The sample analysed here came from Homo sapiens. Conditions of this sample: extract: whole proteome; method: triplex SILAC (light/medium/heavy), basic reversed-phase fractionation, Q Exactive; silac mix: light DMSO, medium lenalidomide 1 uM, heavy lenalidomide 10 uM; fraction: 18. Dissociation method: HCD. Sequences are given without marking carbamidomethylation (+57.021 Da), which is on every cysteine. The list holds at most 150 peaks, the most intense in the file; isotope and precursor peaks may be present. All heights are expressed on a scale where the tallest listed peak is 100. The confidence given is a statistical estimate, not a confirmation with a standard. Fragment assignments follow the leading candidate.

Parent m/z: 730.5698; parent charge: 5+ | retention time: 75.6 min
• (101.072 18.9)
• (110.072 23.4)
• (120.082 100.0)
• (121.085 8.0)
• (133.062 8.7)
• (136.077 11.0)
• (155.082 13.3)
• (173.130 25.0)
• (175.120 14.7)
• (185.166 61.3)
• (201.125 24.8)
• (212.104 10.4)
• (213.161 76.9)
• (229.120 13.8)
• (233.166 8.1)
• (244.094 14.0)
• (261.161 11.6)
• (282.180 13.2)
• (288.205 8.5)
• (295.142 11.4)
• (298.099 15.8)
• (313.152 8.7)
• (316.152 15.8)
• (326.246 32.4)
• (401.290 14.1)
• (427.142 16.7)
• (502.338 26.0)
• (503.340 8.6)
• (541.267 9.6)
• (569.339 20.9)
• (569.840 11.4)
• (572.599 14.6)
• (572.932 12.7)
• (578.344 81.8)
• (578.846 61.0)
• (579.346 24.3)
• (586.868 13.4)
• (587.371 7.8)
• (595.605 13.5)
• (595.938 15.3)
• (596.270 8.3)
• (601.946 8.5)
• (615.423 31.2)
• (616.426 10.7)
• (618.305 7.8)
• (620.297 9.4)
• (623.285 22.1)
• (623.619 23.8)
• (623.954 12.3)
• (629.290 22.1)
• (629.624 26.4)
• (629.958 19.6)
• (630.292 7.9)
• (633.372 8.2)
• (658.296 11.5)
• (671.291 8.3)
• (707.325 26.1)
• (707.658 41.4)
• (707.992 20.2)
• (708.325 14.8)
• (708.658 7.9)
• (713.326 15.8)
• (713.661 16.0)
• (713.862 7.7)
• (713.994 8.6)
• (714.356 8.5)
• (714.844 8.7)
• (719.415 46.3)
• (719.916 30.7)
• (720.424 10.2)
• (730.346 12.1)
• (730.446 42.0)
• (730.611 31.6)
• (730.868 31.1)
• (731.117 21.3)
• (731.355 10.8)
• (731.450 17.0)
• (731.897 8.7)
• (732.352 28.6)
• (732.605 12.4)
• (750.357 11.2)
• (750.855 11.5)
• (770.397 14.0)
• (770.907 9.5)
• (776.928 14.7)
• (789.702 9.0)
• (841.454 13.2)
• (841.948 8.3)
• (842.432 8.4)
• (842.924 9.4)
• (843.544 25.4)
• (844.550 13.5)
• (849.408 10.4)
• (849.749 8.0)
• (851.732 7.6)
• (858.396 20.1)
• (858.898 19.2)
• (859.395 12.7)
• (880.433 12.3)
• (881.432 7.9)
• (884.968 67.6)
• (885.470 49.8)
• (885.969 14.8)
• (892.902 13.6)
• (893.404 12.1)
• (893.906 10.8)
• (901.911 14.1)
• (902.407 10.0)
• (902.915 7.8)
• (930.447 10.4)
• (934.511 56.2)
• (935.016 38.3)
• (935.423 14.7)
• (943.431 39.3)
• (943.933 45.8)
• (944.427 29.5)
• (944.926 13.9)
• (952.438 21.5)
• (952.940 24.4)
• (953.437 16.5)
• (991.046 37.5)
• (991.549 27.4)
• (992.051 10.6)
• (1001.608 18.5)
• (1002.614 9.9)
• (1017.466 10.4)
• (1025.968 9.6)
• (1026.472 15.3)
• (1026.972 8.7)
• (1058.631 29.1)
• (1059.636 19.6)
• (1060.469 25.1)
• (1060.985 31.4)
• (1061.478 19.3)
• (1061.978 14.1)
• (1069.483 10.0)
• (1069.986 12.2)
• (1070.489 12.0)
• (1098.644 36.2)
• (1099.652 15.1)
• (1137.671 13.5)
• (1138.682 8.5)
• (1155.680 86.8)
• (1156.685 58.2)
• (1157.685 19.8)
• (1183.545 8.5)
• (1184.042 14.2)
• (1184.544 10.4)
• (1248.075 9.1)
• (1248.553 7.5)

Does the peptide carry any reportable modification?
Negative.

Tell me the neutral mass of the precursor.
The neutral mass is 3647.813 Da, from (m/z − 1.00728) × 5.

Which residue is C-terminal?
Residue: arginine (R).

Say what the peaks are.
y1+ +R	175.120
y2+ +I	288.205
y3+ +L	401.290
y4+ +T	502.338
y5+ +L	615.423
y9+	1001.608
y10+ +G	1058.631
y11+ +P	1155.680
y11++	578.344
b2+ +CH	298.099
b3+ +E	427.142
b10++	658.296
b11++ +L	714.844
b12++ +A	750.357
b14++ +TD	858.396
b14+++	572.599
b15++ +S	901.911
b16++ +T	952.438
b17++ +F	1025.968
b18++ +S	1069.483
b18+++	713.326
b20++ +LD	1183.545
y11-H2O+	1137.671
y11-H2O++	569.339
y12-H2O++	633.372
b15-H2O++	892.902
b16-H2O++	943.431
b17-NH3++	1017.466
int PG	155.082
int SL-CO	173.130
int SL	201.125
int PGG	212.104
int LD	229.120
int DQ	244.094
int PGGT	313.152
int SLD	316.152
int PGGTLD	541.267
imm(Q)	101.072
imm(H)	110.072
imm(F)	120.082
imm(F) isotope	121.085
y4+ isotope	503.340
y11-H2O++ isotope	569.840
b14+++ isotope	572.932
y11++ isotope	578.846
y11++ 2nd isotope	579.346
y5+ isotope	616.426
b18+++ isotope	713.661
b18+++ 2nd isotope	713.994
b12++ isotope	750.855
b14++ isotope	858.898
b14++ 2nd isotope	859.395
b15-H2O++ isotope	893.404
b15-H2O++ 2nd isotope	893.906
b15++ isotope	902.407
b15++ 2nd isotope	902.915
b16-H2O++ isotope	943.933
b16-H2O++ 2nd isotope	944.427
b16-H2O++ 3rd isotope	944.926
b16++ isotope	952.940
b16++ 2nd isotope	953.437
y9+ isotope	1002.614
b17++ isotope	1026.472
b17++ 2nd isotope	1026.972
y10+ isotope	1059.636
b18++ isotope	1069.986
b18++ 2nd isotope	1070.489
y11-H2O+ isotope	1138.682
y11+ isotope	1156.685
y11+ 2nd isotope	1157.685
b20++ isotope	1184.042
b20++ 2nd isotope	1184.544

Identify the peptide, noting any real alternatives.
* CHEPCRPLHQLATDSTFSLDQPGGTLDLTLIR (confident)

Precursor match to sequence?
That is an error of +8.3 ppm, since the calculated m/z is 730.5638.

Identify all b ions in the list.
b2, b3, b10, b11, b12, b14, b15, b16, b17, b18 and b20.